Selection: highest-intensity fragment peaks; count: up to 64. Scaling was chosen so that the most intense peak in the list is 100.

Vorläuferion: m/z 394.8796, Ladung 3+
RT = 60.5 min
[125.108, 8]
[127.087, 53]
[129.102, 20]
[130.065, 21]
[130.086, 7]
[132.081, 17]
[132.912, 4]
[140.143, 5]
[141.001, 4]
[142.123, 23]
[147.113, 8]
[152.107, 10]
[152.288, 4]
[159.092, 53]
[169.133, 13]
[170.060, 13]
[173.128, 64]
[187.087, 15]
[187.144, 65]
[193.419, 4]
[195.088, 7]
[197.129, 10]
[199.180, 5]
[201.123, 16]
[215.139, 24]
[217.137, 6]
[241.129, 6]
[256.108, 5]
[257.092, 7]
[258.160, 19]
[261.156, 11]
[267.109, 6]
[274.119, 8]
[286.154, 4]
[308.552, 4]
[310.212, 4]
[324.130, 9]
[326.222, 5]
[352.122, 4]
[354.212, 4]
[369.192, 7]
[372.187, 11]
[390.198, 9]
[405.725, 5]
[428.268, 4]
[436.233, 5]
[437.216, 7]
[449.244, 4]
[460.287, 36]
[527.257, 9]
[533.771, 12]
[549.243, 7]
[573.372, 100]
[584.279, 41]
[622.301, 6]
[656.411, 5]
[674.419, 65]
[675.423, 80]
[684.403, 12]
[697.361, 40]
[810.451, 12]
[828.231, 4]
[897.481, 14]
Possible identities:
1. VWSLLGHENK (very strong)
Precursor mass error: -2.0 ppm
Explained intensity: 29%
Cleavages seen: 8 of 9
Measured neutral mass: 1181.617 Da
Order taken from the database: V1-W2
Assignments:
y1	147.11
y2	261.16
y3	390.20
y4	527.26
y5	584.28
y6	697.36
y7	810.45
y7++	405.73
y8	897.48
y8++	449.24
b2	286.15
y1-H2O	129.10
y1-NH3	130.09
y3-H2O	372.19
y3-NH3++	187.09
y9-NH3++	533.77
a2	258.16
internal GHE	324.13
internal LGHE	437.22
immonium W	159.09

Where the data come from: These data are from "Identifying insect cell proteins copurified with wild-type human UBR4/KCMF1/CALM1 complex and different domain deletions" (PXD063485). The sample originates from Trichoplusia ni. Sample conditions: strain: High Five cells; material: purified recombinant human UBR4/KCMF1/CALM1 complex with copurified insect proteins; extract: HisTrap affinity and size-exclusion purification. The digestion used trypsin. The peptide ions were fragmented by HCD; the mass spectrometer was Orbitrap Exploris 480.